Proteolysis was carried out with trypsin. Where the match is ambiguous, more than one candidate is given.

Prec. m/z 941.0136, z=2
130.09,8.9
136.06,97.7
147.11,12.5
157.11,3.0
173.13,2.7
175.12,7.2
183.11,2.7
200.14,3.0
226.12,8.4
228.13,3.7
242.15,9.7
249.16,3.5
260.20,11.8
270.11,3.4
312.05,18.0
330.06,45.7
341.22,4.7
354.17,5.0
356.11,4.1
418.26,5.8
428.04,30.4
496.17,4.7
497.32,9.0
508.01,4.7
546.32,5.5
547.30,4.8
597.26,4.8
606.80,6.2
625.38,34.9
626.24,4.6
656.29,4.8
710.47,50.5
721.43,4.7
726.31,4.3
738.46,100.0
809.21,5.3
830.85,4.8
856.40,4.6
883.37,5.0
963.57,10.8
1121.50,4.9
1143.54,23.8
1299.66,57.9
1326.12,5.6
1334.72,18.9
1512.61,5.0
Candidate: RQVIQLPQQQDESALK
Certainty: 99%
Also possible: -
Cleavages seen: 9 of 15
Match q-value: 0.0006
Observed mass: 1880.013 Da
Residues whose order the peaks leave open: R1-I4, P7-Q8, Q10-D11, S13-A14
Ion assignments:
- b6, 738.46
- a6, 710.47
- b5, 625.38
- y10, 1143.54
- b11, 1334.72
- y1, 147.11
- y2, 260.20
- b8, 963.57
- b4, 497.32
- y1-NH3, 130.09
- y4, 418.26
- b9++, 546.32
- PQQ internal, 354.17
- y5, 547.30
- PQQQD internal, 597.26
- QVI internal, 341.22
- b6-NH3, 721.43
- PQQQDE internal, 726.31